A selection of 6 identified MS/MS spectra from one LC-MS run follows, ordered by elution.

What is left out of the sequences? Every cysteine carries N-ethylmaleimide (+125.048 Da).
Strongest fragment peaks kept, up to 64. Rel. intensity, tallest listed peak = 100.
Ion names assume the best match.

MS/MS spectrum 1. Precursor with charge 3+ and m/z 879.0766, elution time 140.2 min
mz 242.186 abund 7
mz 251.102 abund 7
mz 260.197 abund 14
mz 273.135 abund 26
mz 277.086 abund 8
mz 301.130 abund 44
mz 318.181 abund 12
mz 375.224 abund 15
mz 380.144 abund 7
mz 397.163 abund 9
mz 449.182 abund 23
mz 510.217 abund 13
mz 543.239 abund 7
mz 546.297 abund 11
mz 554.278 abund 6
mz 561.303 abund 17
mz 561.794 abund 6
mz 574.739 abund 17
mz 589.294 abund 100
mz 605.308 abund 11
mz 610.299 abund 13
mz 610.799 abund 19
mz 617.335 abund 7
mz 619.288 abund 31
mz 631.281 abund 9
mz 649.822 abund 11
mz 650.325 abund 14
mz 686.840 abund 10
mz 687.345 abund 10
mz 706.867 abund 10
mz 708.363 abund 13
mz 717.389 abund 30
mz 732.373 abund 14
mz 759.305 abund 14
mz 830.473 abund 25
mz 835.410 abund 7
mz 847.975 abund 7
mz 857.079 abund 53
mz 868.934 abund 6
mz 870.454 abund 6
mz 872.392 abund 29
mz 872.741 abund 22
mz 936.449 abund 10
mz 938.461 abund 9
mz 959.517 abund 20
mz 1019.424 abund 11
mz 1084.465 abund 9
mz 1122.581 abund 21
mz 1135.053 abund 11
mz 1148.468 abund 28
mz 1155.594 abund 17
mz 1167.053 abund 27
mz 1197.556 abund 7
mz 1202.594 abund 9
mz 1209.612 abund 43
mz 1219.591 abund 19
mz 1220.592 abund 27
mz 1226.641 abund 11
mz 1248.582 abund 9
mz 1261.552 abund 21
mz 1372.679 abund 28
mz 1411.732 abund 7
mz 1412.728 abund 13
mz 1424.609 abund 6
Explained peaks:
- y5+, 589.294
- parent-CH4SO+++, 857.079
- b2+, 301.130
- y10+, 1209.612
- y6+, 717.389
- b7+, 872.392
- y11+, 1372.679
- b9+, 1148.468
- y19++, 1167.053
- a2+, 273.135
- y7+, 830.473
- parent-NH3+++, 872.741
- b10+, 1261.552
- y9+, 1122.581
- y8+, 959.517
- b9++, 574.739
- b6+, 759.305
- b8++, 510.217
- b8+, 1019.424
- y10++, 605.308
- y19-CH4SO++, 1135.053
- y11++ isotope, 687.345
- y11++, 686.840
- y20++, 1248.582
- b10++, 631.281
- b9-CH4SO+, 1084.465
- b3-H2O+, 397.163
- internal-M[Oxidation]E, 277.086
- internal-LK, 242.186
- internal-SYE, 380.144
- b10-CH4SO+, 1197.556
- internal-YS, 251.102
- b11+, 1424.609
- y9++, 561.794
Proposed peptides: {"HYNQTDLM[Oxidation]ELYSYELKPSTER at M+2": "firm"}
Mods: oxidation on M8
Elemental formula: C115H173N29O40S
Intensity explained: 64%
Order taken from the database: N3-D6, P17-R21

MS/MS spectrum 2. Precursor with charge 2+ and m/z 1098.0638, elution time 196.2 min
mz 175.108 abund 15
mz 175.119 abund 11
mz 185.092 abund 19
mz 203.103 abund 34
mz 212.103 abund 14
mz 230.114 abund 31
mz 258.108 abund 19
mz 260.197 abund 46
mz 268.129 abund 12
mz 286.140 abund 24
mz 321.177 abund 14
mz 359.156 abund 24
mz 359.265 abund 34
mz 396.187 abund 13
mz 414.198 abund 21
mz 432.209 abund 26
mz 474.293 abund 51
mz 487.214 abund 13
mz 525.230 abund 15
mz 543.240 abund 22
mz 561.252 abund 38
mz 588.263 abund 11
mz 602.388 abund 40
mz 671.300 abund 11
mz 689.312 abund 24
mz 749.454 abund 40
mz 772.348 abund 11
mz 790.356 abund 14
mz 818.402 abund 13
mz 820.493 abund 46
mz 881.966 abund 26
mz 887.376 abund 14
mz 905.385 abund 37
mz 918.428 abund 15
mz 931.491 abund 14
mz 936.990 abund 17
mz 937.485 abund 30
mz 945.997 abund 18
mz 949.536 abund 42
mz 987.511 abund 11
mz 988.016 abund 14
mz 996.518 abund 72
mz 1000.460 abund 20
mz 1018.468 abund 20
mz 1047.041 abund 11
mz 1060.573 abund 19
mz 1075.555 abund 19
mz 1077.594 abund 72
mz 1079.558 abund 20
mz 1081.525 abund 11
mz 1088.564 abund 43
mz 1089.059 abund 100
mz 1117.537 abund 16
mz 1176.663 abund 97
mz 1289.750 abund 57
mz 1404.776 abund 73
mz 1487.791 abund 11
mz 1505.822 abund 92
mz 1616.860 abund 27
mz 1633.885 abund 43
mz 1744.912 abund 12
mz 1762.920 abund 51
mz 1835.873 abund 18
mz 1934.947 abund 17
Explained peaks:
- parent-NH3++, 1089.059
- y10+, 1176.663
- y13+, 1505.822
- y12+, 1404.776
- y9+, 1077.594
- y17++, 996.518
- y11+, 1289.750
- y4+, 474.293
- y15+, 1762.920
- y7+, 820.493
- y2+, 260.197
- y14+, 1633.885
- parent-H2O++, 1088.564
- y8+, 949.536
- y6+, 749.454
- y5+, 602.388
- b5+, 561.252
- b8+, 905.385
- b2+, 203.103
- y3+, 359.265
- internal-TQ, 230.114
- y16-NH3++, 937.485
- y14-NH3+, 1616.860
- b4+, 432.209
- y15++, 881.966
- b6+, 689.312
- internal-TQE, 359.156
- b3-H2O+, 286.140
- b5-H2O+, 543.240
- b4-H2O+, 414.198
- b9+, 1018.468
- b9-H2O+, 1000.460
- internal-QE, 258.108
- y9-NH3+, 1060.573
- b2-H2O+, 185.092
- b16+, 1835.873
- y16++, 945.997
- b17+, 1934.947
- y16-H2O++, 936.990
- b10+, 1117.537
- a2+, 175.108
- y17-H2O++ isotope, 988.016
- b7+, 790.356
- b8-H2O+, 887.376
- internal-TQ-H2O, 212.103
- internal-TQEQ, 487.214
- y15-H2O+, 1744.912
- b7-H2O+, 772.348
- b6-H2O+, 671.300
- y18++, 1047.041
- y17-H2O++, 987.511
Proposed peptides: {"TTTQEQTDIVQEAFKDVLK at M+1": "firm"}
Mods: none
Elemental formula: C95H156N24O35
Intensity explained: 90%
Order taken from the database: L18-K19

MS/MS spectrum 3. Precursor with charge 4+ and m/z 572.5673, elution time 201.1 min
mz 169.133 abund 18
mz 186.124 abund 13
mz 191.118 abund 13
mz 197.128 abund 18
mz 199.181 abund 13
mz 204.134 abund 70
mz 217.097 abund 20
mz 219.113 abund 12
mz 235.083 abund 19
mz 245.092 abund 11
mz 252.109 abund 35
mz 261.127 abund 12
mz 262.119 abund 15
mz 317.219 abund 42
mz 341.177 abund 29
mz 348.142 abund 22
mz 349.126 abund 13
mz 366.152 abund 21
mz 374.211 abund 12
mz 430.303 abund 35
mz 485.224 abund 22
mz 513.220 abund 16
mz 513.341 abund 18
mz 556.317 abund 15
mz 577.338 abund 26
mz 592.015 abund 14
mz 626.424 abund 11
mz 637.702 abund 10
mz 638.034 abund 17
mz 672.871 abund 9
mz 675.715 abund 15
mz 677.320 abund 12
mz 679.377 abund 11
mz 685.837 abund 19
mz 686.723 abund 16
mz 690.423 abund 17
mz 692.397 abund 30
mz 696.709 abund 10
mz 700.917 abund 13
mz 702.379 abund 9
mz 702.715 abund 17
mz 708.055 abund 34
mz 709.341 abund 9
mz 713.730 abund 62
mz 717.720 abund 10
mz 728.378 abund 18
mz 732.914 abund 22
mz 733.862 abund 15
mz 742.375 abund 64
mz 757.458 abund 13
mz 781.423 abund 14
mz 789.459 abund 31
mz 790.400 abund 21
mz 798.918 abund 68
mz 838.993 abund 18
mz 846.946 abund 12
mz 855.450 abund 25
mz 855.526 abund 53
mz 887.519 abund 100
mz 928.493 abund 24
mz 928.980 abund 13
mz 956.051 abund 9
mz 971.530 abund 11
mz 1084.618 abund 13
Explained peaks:
- y15++, 887.519
- y2+, 204.134
- b13++, 798.918
- b12++, 742.375
- y18+++, 713.730
- y15-CH4SO++, 855.526
- y3+, 317.219
- y4+, 430.303
- internal-NH, 252.109
- y13++, 789.459
- y5+, 577.338
- y12++, 732.914
- a4+, 485.224
- b13-NH3++, 790.400
- internal-NNH, 366.152
- b11++, 685.837
- y5-CH4SO+, 513.341
- internal-PV, 197.128
- internal-PV-CO, 169.133
- y14++, 838.993
- y6+, 690.423
- y16+++ isotope, 638.034
- b4+, 513.220
- b12-NH3++, 733.862
- y17+++, 675.715
- b2+, 262.119
- parent-CH4SO++++, 556.317
- y15+++, 592.015
- y13-CH4SO++, 757.458
- y12-CH4SO++, 700.917
- b15++, 928.980
- y2-H2O+, 186.124
- b14-NH3++, 846.946
- b11-NH3++, 677.320
- internal-LM[Oxidation], 261.127
- internal-LLM[Oxidation], 374.211
- b2-NH3+, 245.092
- y6-CH4SO+, 626.424
- y16+++, 637.702
- b6+, 709.341
- y16++, 956.051
Proposed peptides: {"FNNHPVLNDRYLLLM[Oxidation]LLGK at M+1": "firm"}
Mods: oxidation on M15
Elemental formula: C105H168N28O27S
Intensity explained: 73%
Order taken from the database: N8-Y11, G18-K19

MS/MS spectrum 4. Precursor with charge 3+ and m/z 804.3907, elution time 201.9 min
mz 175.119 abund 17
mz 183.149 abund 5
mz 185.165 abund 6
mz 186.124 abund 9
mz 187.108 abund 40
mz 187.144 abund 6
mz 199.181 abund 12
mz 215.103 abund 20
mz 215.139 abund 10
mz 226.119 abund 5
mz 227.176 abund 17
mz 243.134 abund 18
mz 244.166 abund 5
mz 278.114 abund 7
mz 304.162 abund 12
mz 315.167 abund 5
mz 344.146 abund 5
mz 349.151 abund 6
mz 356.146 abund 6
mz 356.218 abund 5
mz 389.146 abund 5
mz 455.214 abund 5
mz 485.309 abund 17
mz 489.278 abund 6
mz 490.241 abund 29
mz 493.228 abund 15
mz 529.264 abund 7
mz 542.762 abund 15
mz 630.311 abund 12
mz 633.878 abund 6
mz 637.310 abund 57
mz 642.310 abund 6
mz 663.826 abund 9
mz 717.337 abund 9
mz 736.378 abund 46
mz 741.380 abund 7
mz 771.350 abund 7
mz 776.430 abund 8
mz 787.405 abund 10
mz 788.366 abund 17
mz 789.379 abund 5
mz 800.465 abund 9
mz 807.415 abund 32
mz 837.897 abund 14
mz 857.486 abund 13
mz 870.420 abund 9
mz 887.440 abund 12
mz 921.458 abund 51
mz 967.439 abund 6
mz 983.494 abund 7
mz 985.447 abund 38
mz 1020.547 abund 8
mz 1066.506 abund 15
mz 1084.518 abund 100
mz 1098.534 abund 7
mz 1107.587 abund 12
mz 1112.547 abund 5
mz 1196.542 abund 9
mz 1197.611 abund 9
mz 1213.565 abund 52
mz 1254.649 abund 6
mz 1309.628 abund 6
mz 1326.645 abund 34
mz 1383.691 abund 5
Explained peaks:
- b10+, 1084.518
- y4+, 637.310
- y9+, 1213.565
- y7+, 921.458
- y5+, 736.378
- a2+, 187.108
- b9+, 985.447
- b12+, 1326.645
- y6+, 807.415
- y3+, 490.241
- b2+, 215.103
- internal-IE, 243.134
- y1+, 175.119
- b9++, 493.228
- b10++, 542.762
- b10-H2O+, 1066.506
- b15++, 837.897
- b6+, 630.311
- y2+, 304.162
- internal-IE-CO, 215.139
- b11+, 1197.611
- internal-GK, 186.124
- b12++, 663.826
- y9-NH3+, 1196.542
- b5+, 529.264
- y18++, 1098.534
- internal-YN, 278.114
- internal-YNA, 349.151
- internal-PEE, 356.146
- b12-NH3+, 1309.628
- b9-H2O+, 967.439
- internal-EGK, 315.167
- b3+, 344.146
- internal-PEEV, 455.214
Proposed peptides: {"DVEGKTPEEVIEYNAVFWER at M+1": "firm"}
Mods: none
Elemental formula: C109H160N26O36
Intensity explained: 74%
Order taken from the database: D1-V2, G4-K5, P7-E9

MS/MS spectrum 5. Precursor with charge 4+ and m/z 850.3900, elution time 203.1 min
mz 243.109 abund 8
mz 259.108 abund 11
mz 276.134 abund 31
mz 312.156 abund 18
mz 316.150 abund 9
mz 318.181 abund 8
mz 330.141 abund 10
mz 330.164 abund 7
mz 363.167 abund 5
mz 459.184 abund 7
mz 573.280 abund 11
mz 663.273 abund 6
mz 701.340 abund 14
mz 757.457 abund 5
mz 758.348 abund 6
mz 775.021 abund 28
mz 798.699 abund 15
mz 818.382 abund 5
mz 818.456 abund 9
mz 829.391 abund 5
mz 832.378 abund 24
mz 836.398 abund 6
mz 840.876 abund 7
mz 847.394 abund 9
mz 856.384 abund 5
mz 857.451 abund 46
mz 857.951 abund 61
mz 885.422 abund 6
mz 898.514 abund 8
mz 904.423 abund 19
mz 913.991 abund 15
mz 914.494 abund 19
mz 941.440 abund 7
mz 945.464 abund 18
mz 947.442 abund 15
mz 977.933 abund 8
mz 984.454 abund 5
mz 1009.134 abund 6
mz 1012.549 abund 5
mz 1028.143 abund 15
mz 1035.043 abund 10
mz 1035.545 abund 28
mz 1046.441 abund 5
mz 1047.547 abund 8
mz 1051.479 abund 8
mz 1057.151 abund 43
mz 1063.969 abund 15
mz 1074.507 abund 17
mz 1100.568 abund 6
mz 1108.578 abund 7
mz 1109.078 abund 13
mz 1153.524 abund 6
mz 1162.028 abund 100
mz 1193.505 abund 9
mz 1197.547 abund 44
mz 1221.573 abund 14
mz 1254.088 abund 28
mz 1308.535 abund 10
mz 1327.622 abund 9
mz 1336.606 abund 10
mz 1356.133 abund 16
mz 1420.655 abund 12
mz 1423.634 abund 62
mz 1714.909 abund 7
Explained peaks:
- y18++, 1162.028
- y19++, 1197.547
- y27+++, 1057.151
- internal-QF, 276.134
- y20++, 1254.088
- y18+++, 775.021
- y22+++, 904.423
- y22++, 1356.133
- y19+++, 798.699
- y23+++, 947.442
- y26+++, 1028.143
- y16++, 1063.969
- y23++, 1420.655
- y9+, 1308.535
- internal-SGGQ, 330.141
- y8+, 1193.505
- b3+, 316.150
- y21++, 1327.622
- internal-GFL, 318.181
- internal-GGQ, 243.109
- y25+++, 1009.134
- y20+++, 836.398
- y18-NH3++, 1153.524
- y21+++, 885.422
- y7+, 1046.441
- y6+, 818.382
- y12++, 856.384
Proposed peptides: {"DISGGQEGFLAPVGDKDQFKDFCSQSCLR at M+1": "good", "DISGGQ[Deamidated]EGFLAPVGDKDQFKDFCSQSCLR": "speculative"}
Deamidation and a 13C precursor both add about 1 Da.
Mods: only the fixed ones
Elemental formula: C147H221N39O50S2
Intensity explained: 48%
Order taken from the database: D1-I2, G5-Q6, P12-V13, G14-D17, Q18-K20, S24-R29

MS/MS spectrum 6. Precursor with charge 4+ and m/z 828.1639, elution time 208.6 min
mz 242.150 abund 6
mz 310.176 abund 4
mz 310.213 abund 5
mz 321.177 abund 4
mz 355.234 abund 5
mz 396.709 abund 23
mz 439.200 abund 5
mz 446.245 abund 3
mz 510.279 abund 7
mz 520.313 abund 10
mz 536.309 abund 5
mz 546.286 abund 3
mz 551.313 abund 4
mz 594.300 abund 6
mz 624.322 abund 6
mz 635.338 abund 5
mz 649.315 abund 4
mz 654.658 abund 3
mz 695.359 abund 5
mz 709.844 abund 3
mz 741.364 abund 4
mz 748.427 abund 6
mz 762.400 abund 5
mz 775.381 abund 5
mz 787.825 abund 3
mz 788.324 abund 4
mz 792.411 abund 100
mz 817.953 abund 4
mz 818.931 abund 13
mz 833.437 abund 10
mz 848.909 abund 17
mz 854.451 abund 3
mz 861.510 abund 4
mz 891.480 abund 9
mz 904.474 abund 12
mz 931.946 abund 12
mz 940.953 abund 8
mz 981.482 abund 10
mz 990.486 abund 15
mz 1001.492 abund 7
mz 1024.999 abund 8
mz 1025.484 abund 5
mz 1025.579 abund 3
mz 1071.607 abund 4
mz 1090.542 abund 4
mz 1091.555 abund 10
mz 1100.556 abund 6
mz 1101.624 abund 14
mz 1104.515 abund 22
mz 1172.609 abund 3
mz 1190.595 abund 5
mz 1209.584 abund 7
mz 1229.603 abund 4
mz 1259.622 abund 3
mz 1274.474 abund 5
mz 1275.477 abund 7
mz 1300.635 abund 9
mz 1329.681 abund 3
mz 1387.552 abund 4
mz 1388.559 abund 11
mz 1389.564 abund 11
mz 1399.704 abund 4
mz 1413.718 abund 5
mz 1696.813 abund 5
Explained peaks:
- y7+, 792.411
- y7++, 396.709
- b18++, 1104.515
- b14++, 848.909
- b17++, 990.486
- y10+, 1101.624
- b16-H2O++, 931.946
- b17-H2O++, 981.482
- y8+, 891.480
- b16++, 940.953
- y4+, 510.279
- b20++, 1209.584
- y5+, 624.322
- b10+, 1190.595
- internal-CPL, 439.200
- b13++, 775.381
- b14+, 1696.813
- y6+, 695.359
- internal-PLV, 310.213
- b3-H2O+, 310.176
- y10++, 551.313
- y8++, 446.245
- y11+, 1329.681
Proposed peptides: {"VDLEKPNWHAPDFFPSVCPLVPANPTHR at M+1": "good"}
Mods: only the fixed ones
Elemental formula: C153H222N40O41S
Intensity explained: 56%
Order taken from the database: V1-A10, P11-F13, P15-S16, P19-L20, P25-R28

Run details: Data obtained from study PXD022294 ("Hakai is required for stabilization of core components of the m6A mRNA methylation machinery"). Taxon: Drosophila melanogaster. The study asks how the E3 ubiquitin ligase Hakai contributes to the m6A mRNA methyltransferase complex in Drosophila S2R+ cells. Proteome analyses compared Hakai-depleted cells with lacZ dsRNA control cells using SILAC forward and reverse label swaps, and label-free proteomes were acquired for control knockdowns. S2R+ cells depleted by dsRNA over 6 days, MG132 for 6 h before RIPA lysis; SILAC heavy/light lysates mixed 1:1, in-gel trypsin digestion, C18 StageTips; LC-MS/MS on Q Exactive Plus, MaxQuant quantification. The sample: strain: S2R+; material: cells; genotype: control knockdown (lacZ dsRNA). Proteins were digested with trypsin. Fragmentation was carried out by HCD, with Q Exactive Plus as the instrument.